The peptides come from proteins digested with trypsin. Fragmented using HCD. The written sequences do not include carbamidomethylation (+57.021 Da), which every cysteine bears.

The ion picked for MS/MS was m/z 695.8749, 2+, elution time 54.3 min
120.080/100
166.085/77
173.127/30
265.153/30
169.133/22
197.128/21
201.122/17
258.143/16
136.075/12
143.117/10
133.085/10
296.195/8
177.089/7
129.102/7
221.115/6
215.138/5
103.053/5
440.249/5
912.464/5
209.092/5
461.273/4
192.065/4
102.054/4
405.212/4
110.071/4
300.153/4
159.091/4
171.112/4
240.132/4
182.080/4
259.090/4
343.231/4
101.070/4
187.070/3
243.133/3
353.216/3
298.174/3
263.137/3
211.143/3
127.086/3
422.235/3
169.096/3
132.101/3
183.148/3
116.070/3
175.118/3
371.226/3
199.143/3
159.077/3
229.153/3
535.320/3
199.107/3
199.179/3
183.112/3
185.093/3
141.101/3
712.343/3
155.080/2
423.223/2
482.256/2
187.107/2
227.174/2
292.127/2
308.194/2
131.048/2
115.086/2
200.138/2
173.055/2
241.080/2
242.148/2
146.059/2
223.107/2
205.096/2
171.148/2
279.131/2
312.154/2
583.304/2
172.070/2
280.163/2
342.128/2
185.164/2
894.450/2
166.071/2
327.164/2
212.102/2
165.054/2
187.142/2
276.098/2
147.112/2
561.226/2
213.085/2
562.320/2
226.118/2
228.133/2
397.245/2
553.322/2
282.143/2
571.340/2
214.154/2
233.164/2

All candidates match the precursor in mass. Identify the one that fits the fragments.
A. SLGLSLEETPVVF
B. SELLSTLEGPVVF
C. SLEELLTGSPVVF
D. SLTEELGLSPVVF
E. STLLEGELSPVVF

A
Matched fragment ions of the b and y series: 8 for A, 3 for B, 4 for C, 4 for D and 3 for E.

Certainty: secure
Fragment ions: 102.054: imm E | 120.080: imm F | 143.117: int. LG-CO | 166.085: y1 | 169.133: int. PV-CO | 171.112: int. LG | 171.148: int. VV-CO | 173.127: a2 | 183.112: b2-H2O | 197.128: int. PV | 199.107: int. TP | 199.143: int. VV | 201.122: b2 | 215.138: int. LE-CO | 240.132: b3-H2O | 241.080: int. EE-H2O | 243.133: int. LE | 258.143: b3 | 259.090: int. EE | 265.153: y2 | 280.163: int. TPV-H2O | 296.195: int. PVV | 298.174: int. TPV | 343.231: a4 | 353.216: b4-H2O | 371.226: b4 | 397.245: int. TPVV | 440.249: b5-H2O | 461.273: y4 | 562.320: y5 | 571.340: b6 | 912.464: b9-H2O